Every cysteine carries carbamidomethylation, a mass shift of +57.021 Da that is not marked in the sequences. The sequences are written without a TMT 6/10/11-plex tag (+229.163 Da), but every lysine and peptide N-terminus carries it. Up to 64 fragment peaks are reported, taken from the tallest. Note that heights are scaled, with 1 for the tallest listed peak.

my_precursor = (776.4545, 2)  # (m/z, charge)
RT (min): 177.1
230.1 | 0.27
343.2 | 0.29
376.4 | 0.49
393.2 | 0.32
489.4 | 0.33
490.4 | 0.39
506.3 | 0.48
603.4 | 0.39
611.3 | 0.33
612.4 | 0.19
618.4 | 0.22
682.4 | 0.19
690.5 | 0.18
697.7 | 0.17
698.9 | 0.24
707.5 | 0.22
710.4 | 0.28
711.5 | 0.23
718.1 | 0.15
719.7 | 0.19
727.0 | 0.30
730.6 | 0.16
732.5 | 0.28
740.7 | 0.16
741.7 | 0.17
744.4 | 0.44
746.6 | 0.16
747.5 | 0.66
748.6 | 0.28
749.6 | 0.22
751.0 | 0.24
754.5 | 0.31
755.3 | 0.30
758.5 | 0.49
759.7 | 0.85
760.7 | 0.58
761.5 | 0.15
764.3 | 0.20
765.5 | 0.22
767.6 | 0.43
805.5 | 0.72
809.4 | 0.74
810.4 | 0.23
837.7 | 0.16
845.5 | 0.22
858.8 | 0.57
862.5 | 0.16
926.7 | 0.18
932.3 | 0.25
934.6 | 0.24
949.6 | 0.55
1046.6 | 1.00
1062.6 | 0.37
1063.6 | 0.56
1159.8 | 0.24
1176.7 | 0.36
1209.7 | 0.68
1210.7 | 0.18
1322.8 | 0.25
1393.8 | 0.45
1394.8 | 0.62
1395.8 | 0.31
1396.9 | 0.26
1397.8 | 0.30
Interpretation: LFLSDEELK
Conf.: secure, 99%
Monoisotopic mass: 1550.8962 Da
Explained intensity: 36%
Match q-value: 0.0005
From protein: Transient receptor potential cation channel subfamily M member 1 (Trpm1, Q2TV84)
Location: 1190-1198
Protein's organism: Mus musculus
Precursor neutral mass: 1550.894 Da
Order not shown by the fragments: none
Assignments: y1 at 376.4, y2 at 489.4, y3 at 618.4, y4 at 747.5, y5 at 862.5, y6 at 949.6, y7 at 1062.6, y8 at 1209.7, b1 at 343.2, b2 at 490.4, b3 at 603.4, b4 at 690.5, b5 at 805.5, b6 at 934.6, b7 at 1063.6, b8 at 1176.7, y4-NH3 at 730.6, y5-NH3 at 845.5, p-H2O(2+) at 767.6, y4 M+1 at 748.6, y8 M+1 at 1210.7

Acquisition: The origin of the sample is Mus musculus. The protein sample was treated with trypsin for digestion. Fragmentation was carried out by CID, with Orbitrap Fusion Lumos as the instrument. Expect fragment mass errors of up to 0.5 m/z.